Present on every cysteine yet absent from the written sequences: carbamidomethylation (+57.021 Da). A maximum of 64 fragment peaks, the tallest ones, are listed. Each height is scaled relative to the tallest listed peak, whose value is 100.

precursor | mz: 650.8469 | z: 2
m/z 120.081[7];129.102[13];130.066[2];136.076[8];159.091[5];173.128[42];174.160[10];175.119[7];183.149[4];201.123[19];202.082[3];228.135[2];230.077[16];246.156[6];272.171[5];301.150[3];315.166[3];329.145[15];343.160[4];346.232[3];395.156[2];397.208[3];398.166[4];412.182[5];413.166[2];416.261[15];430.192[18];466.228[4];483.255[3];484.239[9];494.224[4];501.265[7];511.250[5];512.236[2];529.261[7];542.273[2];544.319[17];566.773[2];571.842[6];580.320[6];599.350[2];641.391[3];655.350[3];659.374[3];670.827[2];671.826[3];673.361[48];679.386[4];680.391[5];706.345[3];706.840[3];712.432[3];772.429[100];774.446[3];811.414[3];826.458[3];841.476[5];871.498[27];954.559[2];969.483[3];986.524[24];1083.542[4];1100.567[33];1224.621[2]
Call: SLNDVVEQGLAR, 0.99
Chemical formula: C54H93N17O20
Precursor error: +0.7 ppm
Cleavages seen: 9 of 11
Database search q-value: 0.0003
Source protein: Csh1p (CSH1, Q59QH2)
Residues the ladder does not order: S1-L2, G9-L10
Fragment matches: 173.128 (a2), 175.119 (y1), 201.123 (b2), 202.082 (int ND-CO), 228.135 (int LN), 230.077 (int ND), 246.156 (y2), 315.166 (b3), 329.145 (int NDV), 343.160 (int LND), 412.182 (b4-H2O), 413.166 (b4-NH3), 416.261 (y4), 430.192 (b4), 501.265 (a5), 511.250 (b5-H2O), 512.236 (b5-NH3), 529.261 (b5), 542.273 (y10-NH3^2), 544.319 (y5), 655.350 (y6-H2O), 673.361 (y6), 772.429 (y7), 871.498 (y8), 986.524 (y9), 1083.542 (y10-NH3), 1100.567 (y10)

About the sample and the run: The sample analysed here came from Candida albicans. Conditions of this sample: strain: SC5314; material: biofilm-derived extracellular vesicles; medium: RPMI 1640 with HEPES; time: 48 h biofilm growth. The digest was prepared with trypsin. Instrument = Q Exactive HF.